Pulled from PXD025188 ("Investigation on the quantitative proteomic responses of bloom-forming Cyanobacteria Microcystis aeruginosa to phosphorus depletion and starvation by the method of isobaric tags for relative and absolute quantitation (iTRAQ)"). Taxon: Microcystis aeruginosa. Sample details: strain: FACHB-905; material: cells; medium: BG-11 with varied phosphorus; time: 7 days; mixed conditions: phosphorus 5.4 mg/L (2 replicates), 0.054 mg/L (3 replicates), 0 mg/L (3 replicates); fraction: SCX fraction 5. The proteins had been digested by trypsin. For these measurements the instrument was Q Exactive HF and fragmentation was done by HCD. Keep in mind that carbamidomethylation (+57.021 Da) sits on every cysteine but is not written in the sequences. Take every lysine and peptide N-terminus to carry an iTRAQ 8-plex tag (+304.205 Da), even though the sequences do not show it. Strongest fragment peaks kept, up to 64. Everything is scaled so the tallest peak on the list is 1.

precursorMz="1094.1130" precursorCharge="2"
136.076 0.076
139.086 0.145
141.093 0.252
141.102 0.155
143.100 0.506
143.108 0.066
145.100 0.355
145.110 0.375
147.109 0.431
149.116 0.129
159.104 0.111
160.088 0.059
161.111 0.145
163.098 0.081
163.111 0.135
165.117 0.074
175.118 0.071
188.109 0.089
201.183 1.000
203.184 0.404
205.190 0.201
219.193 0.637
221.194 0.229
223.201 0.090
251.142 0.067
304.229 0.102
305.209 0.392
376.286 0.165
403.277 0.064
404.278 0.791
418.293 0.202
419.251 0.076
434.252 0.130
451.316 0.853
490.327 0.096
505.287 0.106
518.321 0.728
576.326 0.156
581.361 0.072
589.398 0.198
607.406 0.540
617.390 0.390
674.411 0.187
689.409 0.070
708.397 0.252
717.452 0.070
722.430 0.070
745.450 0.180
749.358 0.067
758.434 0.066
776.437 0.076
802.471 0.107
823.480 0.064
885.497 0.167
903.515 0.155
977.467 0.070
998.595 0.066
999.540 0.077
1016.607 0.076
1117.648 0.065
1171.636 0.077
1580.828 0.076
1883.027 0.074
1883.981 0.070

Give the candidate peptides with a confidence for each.
1) VNVGAGTITANYDGVK | almost certain, 99%

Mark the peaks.
y1 at 451.316 | b1 at 404.278 | b2 at 518.321 | y3 at 607.406 | tag ion at 305.209 | b3 at 617.390 | a3 at 589.398 | b4 at 674.411 | b5 at 745.450 | y5 at 885.497 | a1 at 376.286 | b7 at 903.515 | b6 at 802.471 | a2 at 490.327 | y8 at 1171.636 | y6 at 999.540 | b8 at 1016.607 | b13 at 1580.828 | imm(Y) at 136.076 | a5 at 717.452 | y4 at 722.430 | b8-H2O at 998.595 | b9 at 1117.648